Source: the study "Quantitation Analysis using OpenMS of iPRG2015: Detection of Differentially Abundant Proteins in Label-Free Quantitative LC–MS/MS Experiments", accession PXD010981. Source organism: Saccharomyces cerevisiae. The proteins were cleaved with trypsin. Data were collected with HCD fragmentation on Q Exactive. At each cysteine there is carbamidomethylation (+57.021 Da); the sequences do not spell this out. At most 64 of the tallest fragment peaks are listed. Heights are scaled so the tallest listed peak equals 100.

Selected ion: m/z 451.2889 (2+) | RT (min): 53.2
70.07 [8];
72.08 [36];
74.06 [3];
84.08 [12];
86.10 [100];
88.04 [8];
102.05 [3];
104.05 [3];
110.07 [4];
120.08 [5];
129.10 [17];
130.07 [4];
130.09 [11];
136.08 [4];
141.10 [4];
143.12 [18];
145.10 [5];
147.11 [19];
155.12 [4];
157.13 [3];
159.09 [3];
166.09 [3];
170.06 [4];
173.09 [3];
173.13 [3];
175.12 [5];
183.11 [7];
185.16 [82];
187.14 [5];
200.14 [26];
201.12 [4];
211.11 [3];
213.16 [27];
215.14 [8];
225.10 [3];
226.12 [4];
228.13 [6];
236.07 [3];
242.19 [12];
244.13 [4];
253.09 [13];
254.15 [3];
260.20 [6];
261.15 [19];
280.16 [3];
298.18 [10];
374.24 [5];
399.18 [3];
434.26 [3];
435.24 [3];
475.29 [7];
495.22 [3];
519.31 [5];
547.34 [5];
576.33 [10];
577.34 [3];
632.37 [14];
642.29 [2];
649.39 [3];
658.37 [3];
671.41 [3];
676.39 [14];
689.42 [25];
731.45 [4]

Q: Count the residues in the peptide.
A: Length: 8 residues.

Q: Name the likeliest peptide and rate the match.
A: LVLTTINK
Reliability: 0.99
Competing matches: none

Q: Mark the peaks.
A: 72.08 [imm V] | 74.06 [imm T] | 84.08 [imm K-NH3] | 86.10 [imm L/I] | 129.10 [y1-H2O+] | 130.09 [y1-NH3+] | 147.11 [y1+] | 185.16 [a2+] | 187.14 [LT-CO internal] | 200.14 [IN-CO internal] | 213.16 [b2+] | 215.14 [LT internal] | 228.13 [IN internal] | 244.13 [y2-NH3+] | 261.15 [y2+] | 374.24 [y3+] | 475.29 [y4+] | 576.33 [y5+] | 671.41 [y6-H2O+] | 689.42 [y6+]

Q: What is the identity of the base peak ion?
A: That peak, m/z 86.10, is imm L/I: the immonium ion of leucine or isoleucine.